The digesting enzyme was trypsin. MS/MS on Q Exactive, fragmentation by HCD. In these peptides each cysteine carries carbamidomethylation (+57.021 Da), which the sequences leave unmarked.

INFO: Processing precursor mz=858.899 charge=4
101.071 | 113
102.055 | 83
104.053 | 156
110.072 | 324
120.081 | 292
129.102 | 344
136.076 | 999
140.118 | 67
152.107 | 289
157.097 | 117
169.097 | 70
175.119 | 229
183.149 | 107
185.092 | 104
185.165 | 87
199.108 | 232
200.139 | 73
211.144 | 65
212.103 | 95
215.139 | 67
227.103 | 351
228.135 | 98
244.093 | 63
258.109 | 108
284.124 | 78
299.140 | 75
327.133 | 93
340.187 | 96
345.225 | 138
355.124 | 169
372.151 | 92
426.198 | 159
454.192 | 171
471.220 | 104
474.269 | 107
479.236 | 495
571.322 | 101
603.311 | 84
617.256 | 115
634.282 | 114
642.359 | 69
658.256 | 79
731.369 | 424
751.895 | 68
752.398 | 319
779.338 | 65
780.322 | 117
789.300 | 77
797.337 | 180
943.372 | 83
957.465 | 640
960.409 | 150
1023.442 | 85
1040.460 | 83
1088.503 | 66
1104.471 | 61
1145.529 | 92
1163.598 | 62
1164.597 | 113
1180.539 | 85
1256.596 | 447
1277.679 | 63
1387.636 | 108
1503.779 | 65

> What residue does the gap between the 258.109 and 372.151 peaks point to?
The gap comes to 114.042. The residue that fits is asparagine (N), residue mass 114.043.

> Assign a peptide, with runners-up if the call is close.
- QENVYYYITTLNENYHMPAMPEGAEEGIR - 0.90

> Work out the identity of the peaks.
136.08 -> imm Y | 957.47 -> y9 | 479.24 -> y9++ | 1256.60 -> y12 | 731.37 -> y7 | 227.10 -> internal PE | 110.07 -> imm H | 199.11 -> internal PE-CO | 175.12 -> y1 | 454.19 -> b4-NH3 | 355.12 -> b3-NH3 | 104.05 -> imm M | 960.41 -> b7 | 345.23 -> y3 | 780.32 -> b6-NH3 | 617.26 -> b5-NH3 | 634.28 -> b5 | 101.07 -> a1 | 258.11 -> b2 | 1387.64 -> y13 | 474.27 -> y4 | 471.22 -> b4 | 228.14 -> internal LN | 327.13 -> internal YY | 372.15 -> b3 | 1180.54 -> y21++ | 603.31 -> y5 | 102.06 -> imm E | 284.12 -> internal PEG | 299.14 -> internal YY-CO | 200.14 -> internal LN-CO | 169.10 -> internal PA | 215.14 -> internal IT | 1088.50 -> y10 | 779.34 -> b6-H2O | 244.09 -> internal EN

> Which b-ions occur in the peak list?
b2, b3, b4, b5 and b7.